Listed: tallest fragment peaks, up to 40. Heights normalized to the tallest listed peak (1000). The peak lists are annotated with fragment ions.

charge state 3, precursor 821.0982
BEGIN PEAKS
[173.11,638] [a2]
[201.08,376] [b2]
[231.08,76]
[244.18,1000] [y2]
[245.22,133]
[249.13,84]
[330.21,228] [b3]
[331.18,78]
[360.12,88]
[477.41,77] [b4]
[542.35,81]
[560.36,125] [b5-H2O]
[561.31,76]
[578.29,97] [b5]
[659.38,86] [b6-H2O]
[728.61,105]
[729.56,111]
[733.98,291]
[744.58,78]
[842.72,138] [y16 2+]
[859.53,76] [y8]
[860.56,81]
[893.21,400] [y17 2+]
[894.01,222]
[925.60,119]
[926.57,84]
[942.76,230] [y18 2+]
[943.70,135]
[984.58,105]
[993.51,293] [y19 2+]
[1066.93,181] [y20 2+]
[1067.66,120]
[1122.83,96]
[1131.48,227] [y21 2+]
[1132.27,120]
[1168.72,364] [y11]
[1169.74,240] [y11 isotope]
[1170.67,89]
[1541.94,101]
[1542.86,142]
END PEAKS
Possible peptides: {"TVEFTVTNDNTAPVLTLKSADPK": "strong"}
Modified residues: none
Molecular formula: C108H177N27O38
Precursor mass error: -0.8 ppm
Matched intensity: 65%
Bond coverage: 9 of 22
Organism: Ruminiclostridium cellulolyticum
Order not fixed by the main ion series: T1-V2, N8-A12, P13-L15, T16-D21, P22-K23

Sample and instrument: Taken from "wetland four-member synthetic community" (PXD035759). A four-species synthetic wetland community (cellulolytic fermenter, sulfate reducer, hydrogenotrophic and acetoclastic methanogens) was grown on cellulose for 7 days, with or without daily sulfate addition, to study cross-feeding and the response to sulfate intrusion. Sample conditions: organism: Ruminiclostridium cellulolyticum + Desulfovibrio vulgaris + Methanospirillum hungatei + Methanosaeta concilii; strain: H10 + Hildenborough + JF-1 + GP6; material: cells (quad-culture cell pellet); medium: modified VM medium with 10 g/L cellulose. Enzyme: trypsin. Instrument: LTQ Orbitrap Elite; fragmentation: HCD. Low-resolution MS/MS; allow 0.5 m/z on fragment masses.